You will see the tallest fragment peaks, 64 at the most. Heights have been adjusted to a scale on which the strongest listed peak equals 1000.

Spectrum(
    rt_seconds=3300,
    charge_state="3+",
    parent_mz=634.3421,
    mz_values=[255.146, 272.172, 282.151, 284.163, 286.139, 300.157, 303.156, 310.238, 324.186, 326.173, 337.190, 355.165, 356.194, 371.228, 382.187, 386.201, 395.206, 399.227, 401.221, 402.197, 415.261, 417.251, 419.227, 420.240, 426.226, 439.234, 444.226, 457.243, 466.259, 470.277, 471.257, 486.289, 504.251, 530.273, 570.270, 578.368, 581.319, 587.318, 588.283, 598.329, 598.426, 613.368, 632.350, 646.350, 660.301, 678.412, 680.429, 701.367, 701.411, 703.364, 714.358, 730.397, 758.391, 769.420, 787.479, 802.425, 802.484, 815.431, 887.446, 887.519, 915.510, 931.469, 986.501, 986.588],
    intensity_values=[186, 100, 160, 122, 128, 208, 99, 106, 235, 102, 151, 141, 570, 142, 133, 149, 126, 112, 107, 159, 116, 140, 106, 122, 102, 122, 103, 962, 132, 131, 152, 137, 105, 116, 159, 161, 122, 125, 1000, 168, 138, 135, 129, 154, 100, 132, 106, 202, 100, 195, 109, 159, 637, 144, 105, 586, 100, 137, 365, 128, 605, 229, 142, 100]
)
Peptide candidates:
#1 VINDRFGIVEGLMTTVH [99%]
Elemental formula: C84H137N23O25S | Precursor mass error: +8.8 ppm | Share of listed intensity explained: 55% | Cleavages seen: 11 of 16 | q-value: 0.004 | From protein: Glyceraldehyde-3-phosphate dehydrogenase 2, cytosolic (GAPC, P08477) | Protein's organism: Hordeum vulgare | Termini: one end was not made by the enzyme | Order not fixed by the main ion series: V1-D4, F6-G7, V16-H17
Marked peaks: {"255.146": "y(2)", "286.139": "int(VEG)", "300.157": "int(EGL)", "356.194": "y(3)", "399.227": "int(GIVE)", "417.251": "int(FGIV)", "439.234": "y(4)-H2O", "444.226": "y(8)^2", "457.243": "y(4)", "570.270": "y(5)-H2O", "588.283": "y(5)", "598.329": "b(5)", "701.367": "y(6)", "730.397": "y(13)^2", "758.391": "y(7)", "802.425": "b(7)", "815.431": "b(15)-NH3^2", "887.446": "y(8)", "887.519": "a(8)", "915.510": "b(8)", "986.501": "y(9)"}

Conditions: The specimen is from Hordeum vulgare. Conditions of this sample: strain: Morex. Protease: trypsin. Measured on maXis.